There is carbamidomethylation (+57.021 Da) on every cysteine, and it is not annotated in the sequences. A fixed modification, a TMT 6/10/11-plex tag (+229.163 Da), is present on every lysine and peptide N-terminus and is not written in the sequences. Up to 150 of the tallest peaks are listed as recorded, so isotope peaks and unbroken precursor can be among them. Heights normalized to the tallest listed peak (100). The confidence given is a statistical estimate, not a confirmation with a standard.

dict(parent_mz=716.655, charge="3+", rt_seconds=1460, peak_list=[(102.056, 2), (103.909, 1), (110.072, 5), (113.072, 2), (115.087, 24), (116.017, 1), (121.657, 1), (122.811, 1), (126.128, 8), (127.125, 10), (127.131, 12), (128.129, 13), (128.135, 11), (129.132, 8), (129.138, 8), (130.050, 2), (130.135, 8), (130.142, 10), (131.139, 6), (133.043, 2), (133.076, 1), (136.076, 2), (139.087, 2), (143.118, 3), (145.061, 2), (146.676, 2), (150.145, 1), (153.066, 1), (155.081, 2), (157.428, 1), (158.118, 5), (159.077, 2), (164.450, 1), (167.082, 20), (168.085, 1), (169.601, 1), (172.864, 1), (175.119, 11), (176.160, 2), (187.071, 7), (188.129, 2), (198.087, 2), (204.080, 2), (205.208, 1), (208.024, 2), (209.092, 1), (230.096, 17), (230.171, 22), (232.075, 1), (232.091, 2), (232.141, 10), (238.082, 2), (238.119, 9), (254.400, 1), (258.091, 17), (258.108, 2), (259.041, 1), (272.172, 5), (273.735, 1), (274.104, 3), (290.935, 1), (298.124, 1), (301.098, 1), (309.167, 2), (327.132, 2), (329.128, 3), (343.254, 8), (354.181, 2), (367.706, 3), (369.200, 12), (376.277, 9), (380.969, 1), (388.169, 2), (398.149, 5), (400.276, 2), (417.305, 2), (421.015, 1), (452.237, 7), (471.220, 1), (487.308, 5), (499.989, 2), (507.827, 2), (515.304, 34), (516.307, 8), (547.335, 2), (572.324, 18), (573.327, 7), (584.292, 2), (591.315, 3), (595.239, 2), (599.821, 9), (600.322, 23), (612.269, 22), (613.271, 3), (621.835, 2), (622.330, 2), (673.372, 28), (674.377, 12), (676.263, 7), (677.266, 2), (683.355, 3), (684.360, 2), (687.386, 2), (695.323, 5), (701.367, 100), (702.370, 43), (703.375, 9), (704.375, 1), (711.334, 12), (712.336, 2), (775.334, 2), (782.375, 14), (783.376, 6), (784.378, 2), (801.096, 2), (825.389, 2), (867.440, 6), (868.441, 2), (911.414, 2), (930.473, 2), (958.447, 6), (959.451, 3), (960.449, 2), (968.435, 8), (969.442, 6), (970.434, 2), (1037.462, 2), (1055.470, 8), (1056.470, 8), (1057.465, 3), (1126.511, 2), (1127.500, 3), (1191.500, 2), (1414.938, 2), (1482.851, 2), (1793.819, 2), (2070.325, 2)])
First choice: LGDGEPCASGEAVCM[Oxidation]HGR
Posterior probability: 99%
Next best: none in contention
Mods: oxidation on M15
Molecular formula: C82[13C]4H139N26[15N]O31S3
Matched intensity: 68%
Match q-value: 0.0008
Protein match: Disintegrin and metalloproteinase domain-containing protein 15 (Adam15, O88839)
Position in protein: 507-524
Organism: Mus musculus
Precursor neutral mass: 2146.943 Da
Labelled peaks:
- immonium E, 102.056
- immonium H, 110.072
- tag reporter, 126.128
- tag reporter, 127.125
- tag reporter, 127.131
- tag reporter, 128.129
- tag reporter, 128.135
- tag reporter, 129.132
- tag reporter, 129.138
- tag reporter, 130.135
- tag reporter, 130.142
- tag reporter, 131.139
- immonium C(cam), 133.043
- y1, 175.119
- whole tag, 230.171
- y2, 232.141
- internal GEA, 258.108
- internal SGE, 274.104
- internal PCA, 329.128
- b1, 343.254
- y3, 369.200
- y6++, 388.169
- b2, 400.276
- y4-CH4SO, 452.237
- a3, 487.308
- b3, 515.304
- b3 M+1, 516.307
- b4, 572.324
- b4 M+1, 573.327
- y5-CH4SO, 612.269
- y5-CH4SO M+1, 613.271
- a5, 673.372
- a5 M+1, 674.377
- y5, 676.263
- y5 M+1, 677.266
- b5-H2O, 683.355
- b5-H2O M+1, 684.360
- precursor-CH4SO+++, 695.323
- b5, 701.367
- b5 M+1, 702.370
- b5 M+2, 703.375
- b5 M+3, 704.375
- y6-CH4SO, 711.334
- y6-CH4SO M+1, 712.336
- y6, 775.334
- y7-CH4SO, 782.375
- y7-CH4SO M+1, 783.376
- y7-CH4SO M+2, 784.378
- y8-CH4SO, 911.414
- b7, 958.447
- b7 M+1, 959.451
- b7 M+2, 960.449
- y9-CH4SO, 968.435
- y9-CH4SO M+1, 969.442
- y10-CH4SO, 1055.470
- y10-CH4SO M+1, 1056.470
- y10-CH4SO M+2, 1057.465
- y11-CH4SO, 1126.511

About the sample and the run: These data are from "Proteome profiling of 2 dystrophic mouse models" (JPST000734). Source species: Mus musculus. Sample conditions: strain: C57BL/6 background; material: tibialis anterior muscle; health: mixed: healthy and Duchenne muscular dystrophy models; time: 80 weeks of age; multiplexed genotypes: wild type, mdx, mdx52 (3 mice each); fraction: IEF fraction 59. The digest was prepared with trypsin. Setup: Q Exactive, HCD.